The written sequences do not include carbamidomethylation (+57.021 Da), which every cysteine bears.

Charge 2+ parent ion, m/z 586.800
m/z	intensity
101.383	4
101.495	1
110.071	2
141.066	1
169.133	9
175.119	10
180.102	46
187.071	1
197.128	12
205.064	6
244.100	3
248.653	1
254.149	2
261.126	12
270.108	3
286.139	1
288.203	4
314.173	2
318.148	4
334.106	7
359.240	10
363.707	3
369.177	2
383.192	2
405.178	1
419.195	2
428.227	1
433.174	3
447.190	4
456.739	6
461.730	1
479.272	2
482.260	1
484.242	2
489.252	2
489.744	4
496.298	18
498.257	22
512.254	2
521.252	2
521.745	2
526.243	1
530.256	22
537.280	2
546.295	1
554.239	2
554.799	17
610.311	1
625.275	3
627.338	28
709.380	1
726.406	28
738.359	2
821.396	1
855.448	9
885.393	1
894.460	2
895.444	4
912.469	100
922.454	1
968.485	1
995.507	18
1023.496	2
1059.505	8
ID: IM(+15.99)GEVMHALR
Confidence: 99%
Molecular formula: C49H85N15O14S2; Protein: LIM domain-binding protein 3 (LDB3, O75112); Protein positions: 617-626; Stretches of unproven order: none
Ion assignments:
110.071: imm H
175.119: y1
187.071: int. GE
197.128: b2-CH4SO
205.064: int. M(+15.99)G
254.149: b3-CH4SO
261.126: b2
286.139: int. GEV
288.203: y2
314.173: y5++
318.148: b3
334.106: int. M(+15.99)GE
359.240: y3
363.707: y6++
383.192: b4-CH4SO
419.195: a4
428.227: y7++
433.174: int. M(+15.99)GEV
447.190: b4
456.739: y8++
479.272: y4-NH3
482.260: b5-CH4SO
496.298: y4
498.257: y9-CH4SO++
521.252: y9-H2O++
521.745: y9-NH3++
530.256: y9++
554.799: parent-CH4SO++
610.311: y5-NH3
627.338: y5
709.380: y6-NH3
726.406: y6
821.396: b8-CH4SO
855.448: y7
885.393: b8
894.460: y8-H2O
895.444: y8-NH3
912.469: y8
995.507: y9-CH4SO
1059.505: y9

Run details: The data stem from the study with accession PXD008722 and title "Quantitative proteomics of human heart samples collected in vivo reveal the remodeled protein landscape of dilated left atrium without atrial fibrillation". In terms of species, the sample is from Homo sapiens. Conditions of this sample: material: right atrium biopsy; clinical group: mitral valve regurgitation; fraction: 5. The digesting enzyme was trypsin. The instrument in this experiment was Q Exactive; ions were fragmented by HCD.